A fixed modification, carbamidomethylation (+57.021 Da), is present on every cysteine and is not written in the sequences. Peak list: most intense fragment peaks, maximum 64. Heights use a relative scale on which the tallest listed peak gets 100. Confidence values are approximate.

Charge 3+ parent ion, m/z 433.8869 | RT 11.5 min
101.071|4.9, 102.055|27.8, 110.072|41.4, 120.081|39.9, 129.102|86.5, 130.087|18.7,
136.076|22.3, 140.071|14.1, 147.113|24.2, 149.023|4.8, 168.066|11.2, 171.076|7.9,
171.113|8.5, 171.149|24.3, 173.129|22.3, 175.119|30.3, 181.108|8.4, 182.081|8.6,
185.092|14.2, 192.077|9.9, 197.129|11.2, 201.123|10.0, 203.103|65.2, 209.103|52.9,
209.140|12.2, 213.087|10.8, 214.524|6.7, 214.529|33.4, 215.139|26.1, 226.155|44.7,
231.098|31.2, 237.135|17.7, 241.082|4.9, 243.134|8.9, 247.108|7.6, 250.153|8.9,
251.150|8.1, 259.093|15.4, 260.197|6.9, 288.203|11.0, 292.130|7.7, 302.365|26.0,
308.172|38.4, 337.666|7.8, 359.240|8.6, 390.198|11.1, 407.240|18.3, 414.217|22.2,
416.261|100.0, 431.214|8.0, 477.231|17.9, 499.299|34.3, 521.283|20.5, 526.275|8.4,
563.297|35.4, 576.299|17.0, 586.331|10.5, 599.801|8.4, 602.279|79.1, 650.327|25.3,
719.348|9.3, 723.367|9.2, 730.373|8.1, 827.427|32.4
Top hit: AHVVNESM(+15.99)GALR (confidence 99%)
Modifications: oxidation on M8 | Error: -1.0 ppm | Explained intensity: 34% | Backbone bonds with an ion: 10 of 11 | Protein: Aspartate--tRNA(Asp/Asn) ligase (aspS, Q5ZVG2) | Taxon: Legionella pneumophila
Marked peaks:
mz,ion
102.055,immonium E
110.072,immonium H
175.119,y1
181.108,a2
209.103,b2
288.203,y2
308.172,b3
359.240,y3
407.240,b4
416.261,y4
499.299,y5-CH4SO
521.283,b5
563.297,y5
586.331,y6-CH4SO
650.327,b6
719.348,b7-H2O
Likely interfering peptide: TEQLPKPDNEK [z=3] - y1 147.113, b2 231.098, y3 390.198, y5 602.279, y6 730.373, y7 827.427

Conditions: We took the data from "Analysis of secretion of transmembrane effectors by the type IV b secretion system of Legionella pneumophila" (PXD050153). The biological material was derived from Legionella pneumophila. Digest: trypsin. Spectra were recorded on Q Exactive using HCD fragmentation.